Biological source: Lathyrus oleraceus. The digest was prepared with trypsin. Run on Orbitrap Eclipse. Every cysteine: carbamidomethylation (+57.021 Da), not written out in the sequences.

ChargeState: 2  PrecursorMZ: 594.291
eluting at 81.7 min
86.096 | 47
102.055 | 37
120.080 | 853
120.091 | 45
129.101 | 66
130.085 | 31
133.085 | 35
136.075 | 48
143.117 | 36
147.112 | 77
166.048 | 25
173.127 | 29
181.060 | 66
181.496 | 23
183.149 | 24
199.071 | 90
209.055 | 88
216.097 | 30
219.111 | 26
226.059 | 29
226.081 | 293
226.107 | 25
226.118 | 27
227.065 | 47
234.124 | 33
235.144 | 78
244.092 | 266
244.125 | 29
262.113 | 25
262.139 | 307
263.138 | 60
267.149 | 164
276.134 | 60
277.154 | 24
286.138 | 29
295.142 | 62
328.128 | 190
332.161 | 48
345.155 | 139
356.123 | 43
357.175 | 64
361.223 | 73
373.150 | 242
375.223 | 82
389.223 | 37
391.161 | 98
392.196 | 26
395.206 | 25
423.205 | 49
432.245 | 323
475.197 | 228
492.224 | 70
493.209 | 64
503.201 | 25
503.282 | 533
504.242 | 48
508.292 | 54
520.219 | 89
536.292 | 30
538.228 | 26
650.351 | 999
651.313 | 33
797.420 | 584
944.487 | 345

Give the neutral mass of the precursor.
The expression (m/z − 1.00728) × 2 evaluates to 1186.567 Da.

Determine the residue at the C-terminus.
Lysine, i.e. K.

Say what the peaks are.
147.112: y1 +K | 262.139: y2 +D | 375.223: y3 +I | 432.245: y4 +G | 503.282: y5 +A | 650.351: y6 +F | 797.420: y7 +F | 944.487: y8 +F | 244.092: b2 +EN | 391.161: b3 +F | 538.228: b4 +F | 129.101: y1-H2O | 130.085: y1-NH3 | 226.081: b2-H2O | 227.065: b2-NH3 | 373.150: b3-H2O | 520.219: b4-H2O | 102.055: a1 | 216.097: a2 | 219.111: internal FA | 267.149: internal FF-CO | 276.134: internal FAG | 286.138: internal GID | 295.142: internal FF | 357.175: internal AGID | 423.205: internal FFAG | 86.096: L/I immonium | 120.080: F immonium

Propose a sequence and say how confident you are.
ENFFFAGIDK
Match probability: 0.99

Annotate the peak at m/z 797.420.
The peak at m/z 797.420 is the ion y7, which here means the last 7 residues (FFAGIDK), charge 1+.

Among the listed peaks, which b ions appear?
b2, b3 and b4.

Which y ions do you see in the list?
y1, y2, y3, y4, y5, y6, y7 and y8.